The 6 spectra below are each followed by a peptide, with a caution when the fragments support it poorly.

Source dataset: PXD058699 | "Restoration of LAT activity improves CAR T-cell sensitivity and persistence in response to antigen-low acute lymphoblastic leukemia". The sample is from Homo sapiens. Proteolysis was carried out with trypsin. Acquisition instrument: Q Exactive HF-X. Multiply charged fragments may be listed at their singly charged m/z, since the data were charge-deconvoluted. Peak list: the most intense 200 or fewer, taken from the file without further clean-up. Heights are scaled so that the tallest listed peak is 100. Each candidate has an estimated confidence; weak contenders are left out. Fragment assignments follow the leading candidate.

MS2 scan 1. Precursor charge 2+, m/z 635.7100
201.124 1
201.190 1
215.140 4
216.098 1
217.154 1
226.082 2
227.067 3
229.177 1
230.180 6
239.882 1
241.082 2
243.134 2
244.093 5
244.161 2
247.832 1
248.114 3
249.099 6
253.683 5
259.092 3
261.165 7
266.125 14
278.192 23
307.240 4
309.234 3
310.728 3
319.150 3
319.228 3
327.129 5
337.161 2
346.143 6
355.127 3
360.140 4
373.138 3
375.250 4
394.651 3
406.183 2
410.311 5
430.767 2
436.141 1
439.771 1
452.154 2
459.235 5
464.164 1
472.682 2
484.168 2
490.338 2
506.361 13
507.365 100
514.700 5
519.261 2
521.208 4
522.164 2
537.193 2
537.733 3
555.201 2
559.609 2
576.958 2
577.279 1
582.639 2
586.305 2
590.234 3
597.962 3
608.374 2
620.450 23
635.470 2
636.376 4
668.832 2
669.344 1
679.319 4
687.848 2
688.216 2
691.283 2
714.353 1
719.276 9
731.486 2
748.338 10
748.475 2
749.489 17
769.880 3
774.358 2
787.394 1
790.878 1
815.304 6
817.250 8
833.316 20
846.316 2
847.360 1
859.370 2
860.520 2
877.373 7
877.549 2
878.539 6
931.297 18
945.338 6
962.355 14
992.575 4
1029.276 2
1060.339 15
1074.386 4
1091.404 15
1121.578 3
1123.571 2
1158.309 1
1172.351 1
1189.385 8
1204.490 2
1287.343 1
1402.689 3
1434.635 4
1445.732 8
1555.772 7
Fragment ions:
- 459.235: y3 +YDR(+6)
- 679.319: y5 +GY
- 846.316: y6 +S(ph)
- 748.338: y6-H3PO4
- 877.373: y7-H3PO4
- 327.129: b3-H3PO4
ID: S(ph)QES(ph)GYYDR(+6) - 80%

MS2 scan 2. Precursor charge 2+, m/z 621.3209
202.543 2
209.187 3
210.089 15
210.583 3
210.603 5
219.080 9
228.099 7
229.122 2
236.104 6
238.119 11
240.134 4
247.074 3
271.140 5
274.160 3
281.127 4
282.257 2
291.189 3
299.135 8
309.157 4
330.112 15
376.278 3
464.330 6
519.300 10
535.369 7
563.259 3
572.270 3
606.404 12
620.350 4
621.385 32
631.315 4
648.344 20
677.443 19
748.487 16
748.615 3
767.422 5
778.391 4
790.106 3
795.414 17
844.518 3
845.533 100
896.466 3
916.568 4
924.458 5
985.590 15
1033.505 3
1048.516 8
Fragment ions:
- 464.330: y4
- 535.369: y5 +A
- 606.404: y6 +A
- 677.443: y7 +A
- 748.487: y8 +A
- 845.533: y9 +P
- 916.568: y10 +A
- 985.590: y11-H3PO4
- 228.099: b3-H3PO4
- 299.135: b4-H3PO4
- 240.134: internal APA
- 271.140: internal AAAG
ID: ASS(ph)APAAAAGLLR(+6) - 85%; alternatively AS(ph)SAPAAAAGLLR(+6) - 10%
Positional isomers that this scan does not fully resolve.
Calculated monoisotopic mass: 1240.6272 Da | From protein: Mitogen-activated protein kinase kinase kinase 1 (MAP3K1, Q13233) | Position in protein: 33-45 | Species: Homo sapiens | Order taken from the database: A1-S3, G10-R13

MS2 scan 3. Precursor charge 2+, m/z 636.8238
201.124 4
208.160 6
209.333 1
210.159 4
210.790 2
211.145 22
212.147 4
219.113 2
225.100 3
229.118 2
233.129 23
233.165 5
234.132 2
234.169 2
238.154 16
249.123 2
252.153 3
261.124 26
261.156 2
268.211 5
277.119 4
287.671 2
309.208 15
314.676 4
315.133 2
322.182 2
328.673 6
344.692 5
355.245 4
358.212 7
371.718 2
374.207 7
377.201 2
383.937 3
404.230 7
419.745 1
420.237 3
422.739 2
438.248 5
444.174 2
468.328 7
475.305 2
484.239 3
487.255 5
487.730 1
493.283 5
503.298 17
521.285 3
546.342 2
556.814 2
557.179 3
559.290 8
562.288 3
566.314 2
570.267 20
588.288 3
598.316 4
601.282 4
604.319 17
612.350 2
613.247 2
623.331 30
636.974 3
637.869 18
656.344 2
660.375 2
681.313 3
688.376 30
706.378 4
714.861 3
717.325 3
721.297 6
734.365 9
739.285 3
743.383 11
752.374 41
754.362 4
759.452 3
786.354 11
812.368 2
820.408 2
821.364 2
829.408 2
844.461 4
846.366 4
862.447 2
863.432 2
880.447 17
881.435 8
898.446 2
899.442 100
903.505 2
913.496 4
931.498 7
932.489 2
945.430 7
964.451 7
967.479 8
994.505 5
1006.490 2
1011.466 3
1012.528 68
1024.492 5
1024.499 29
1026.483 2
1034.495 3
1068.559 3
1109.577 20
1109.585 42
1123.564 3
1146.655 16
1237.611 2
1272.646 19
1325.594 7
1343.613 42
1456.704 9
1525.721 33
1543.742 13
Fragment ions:
- 208.160: y2 +GK(+4)
- 309.208: y3 +T
- 438.248: y4 +E
- 566.314: y5 +Q
- 623.331: y6 +G
- 752.374: y7 +E
- 899.442: y8 +F
- 1012.528: y9 +L
- 1109.577: y10 +P
- 261.124: b2 +YP
- 374.207: b3 +L
- 964.451: b8
- 420.237: y4-H2O
- 734.365: y7-H2O
- 881.435: y8-H2O
- 233.129: a2
- 1272.646: precursor
- 315.133: internal EGQ
- 358.212: internal PLF
- 444.174: internal EGQE
- 487.255: internal PLFE
- 234.132: a2 13C
ID: YPLFEGQETGK(+4) - 99%
Calculated monoisotopic mass: 1271.6336 Da | From protein: Glycine--tRNA ligase (GARS1, P41250) | Position in protein: 723-733 | Species: Homo sapiens | Order taken from the database: G10-K11

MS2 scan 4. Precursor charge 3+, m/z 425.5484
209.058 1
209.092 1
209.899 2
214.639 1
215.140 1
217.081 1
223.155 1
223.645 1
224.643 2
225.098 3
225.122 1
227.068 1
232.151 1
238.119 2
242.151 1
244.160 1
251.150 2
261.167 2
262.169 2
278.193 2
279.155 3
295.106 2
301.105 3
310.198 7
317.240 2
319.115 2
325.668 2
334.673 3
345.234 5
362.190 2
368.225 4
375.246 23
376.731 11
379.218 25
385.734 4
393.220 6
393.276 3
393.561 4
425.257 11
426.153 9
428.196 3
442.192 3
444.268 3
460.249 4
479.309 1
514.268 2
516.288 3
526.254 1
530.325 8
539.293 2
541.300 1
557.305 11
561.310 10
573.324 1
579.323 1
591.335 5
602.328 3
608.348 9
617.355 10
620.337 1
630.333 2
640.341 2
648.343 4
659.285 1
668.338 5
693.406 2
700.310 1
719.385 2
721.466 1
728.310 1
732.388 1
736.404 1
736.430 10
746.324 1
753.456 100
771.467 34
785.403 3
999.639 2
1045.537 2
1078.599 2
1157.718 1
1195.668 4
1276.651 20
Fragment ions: none
ID: no reliable match

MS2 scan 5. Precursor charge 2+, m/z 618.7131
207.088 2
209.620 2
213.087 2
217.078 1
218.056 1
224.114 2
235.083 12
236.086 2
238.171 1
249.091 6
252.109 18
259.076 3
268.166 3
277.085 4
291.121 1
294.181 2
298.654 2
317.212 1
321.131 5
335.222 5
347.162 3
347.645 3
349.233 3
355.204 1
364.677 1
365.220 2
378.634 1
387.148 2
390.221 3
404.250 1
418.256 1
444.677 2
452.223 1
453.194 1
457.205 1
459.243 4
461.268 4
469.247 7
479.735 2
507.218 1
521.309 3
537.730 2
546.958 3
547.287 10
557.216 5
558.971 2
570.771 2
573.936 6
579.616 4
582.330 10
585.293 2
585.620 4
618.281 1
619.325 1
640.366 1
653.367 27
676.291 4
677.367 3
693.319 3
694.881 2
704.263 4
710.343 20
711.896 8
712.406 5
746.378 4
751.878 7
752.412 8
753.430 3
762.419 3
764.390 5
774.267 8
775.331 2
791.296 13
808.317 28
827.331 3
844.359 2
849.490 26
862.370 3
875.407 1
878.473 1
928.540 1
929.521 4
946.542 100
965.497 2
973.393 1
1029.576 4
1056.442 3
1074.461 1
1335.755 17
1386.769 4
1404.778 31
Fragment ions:
- 238.171: y2 +SK(+4)
- 335.222: y3 +P
- 277.085: b2 +M(ox)E
- 317.212: y3-H2O
- 404.250: y4-H3PO4
- 461.268: y5-H3PO4
- 775.331: y7-H3PO4
- 862.370: y8-H3PO4
- 213.087: b2-CH4SO
- 259.076: b2-H2O
- 249.091: a2
ID: M(ox)ESS(ph)FGS(ph)PSK(+4) - 30%; alternatively M(ox)ES(ph)SFGS(ph)PSK(+4) - 15%
Positional isomers that this scan does not fully resolve.

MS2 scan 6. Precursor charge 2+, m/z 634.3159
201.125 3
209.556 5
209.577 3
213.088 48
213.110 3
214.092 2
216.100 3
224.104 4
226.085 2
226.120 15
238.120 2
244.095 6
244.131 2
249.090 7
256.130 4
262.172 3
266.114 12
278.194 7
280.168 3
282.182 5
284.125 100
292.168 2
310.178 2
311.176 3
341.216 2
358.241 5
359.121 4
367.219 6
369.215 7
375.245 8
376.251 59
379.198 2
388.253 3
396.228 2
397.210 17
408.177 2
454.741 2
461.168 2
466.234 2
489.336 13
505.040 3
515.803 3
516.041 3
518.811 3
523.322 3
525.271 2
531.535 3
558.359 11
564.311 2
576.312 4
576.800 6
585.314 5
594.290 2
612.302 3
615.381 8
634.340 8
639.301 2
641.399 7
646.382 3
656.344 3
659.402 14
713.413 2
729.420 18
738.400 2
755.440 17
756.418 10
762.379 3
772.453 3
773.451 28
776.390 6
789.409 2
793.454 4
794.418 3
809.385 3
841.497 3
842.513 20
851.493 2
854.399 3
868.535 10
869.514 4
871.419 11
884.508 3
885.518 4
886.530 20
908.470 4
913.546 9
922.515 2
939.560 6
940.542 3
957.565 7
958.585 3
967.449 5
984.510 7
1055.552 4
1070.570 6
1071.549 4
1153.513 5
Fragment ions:
- 376.251: y3 +PQK(+4)
- 489.336: y4 +L
- 379.198: y6^2+ +TS(ph)
- 871.419: y7 +N
- 984.510: y8 +L
- 1055.552: y9 +A
- 576.800: y10^2+ +P
- 213.088: b2 +DP
- 284.125: b3 +A
- 397.210: b4 +L
- 612.302: b6 +NT
- 262.172: y2-NH3
- 358.241: y3-H2O
- 558.359: y5-H3PO4
- 659.402: y6-H3PO4
- 773.451: y7-H3PO4
- 854.399: y7-NH3
- 886.530: y8-H3PO4
- 957.565: y9-H3PO4
- 266.114: b3-H2O
- 594.290: b6-H2O
- 256.130: a3
- 369.215: a4
- 216.100: internal NT
- 226.120: internal PQ
- 282.182: internal PAL
- 396.228: internal PALN
- 214.092: b2 13C
ID: DPALNTS(ph)LPQK(+4) - 98%
Calculated monoisotopic mass: 1266.6159 Da | From protein: Rap guanine nucleotide exchange factor 6 (RAPGEF6, Q8TEU7) | Position in protein: 1200-1210 | Species: Homo sapiens | Order taken from the database: P9-K11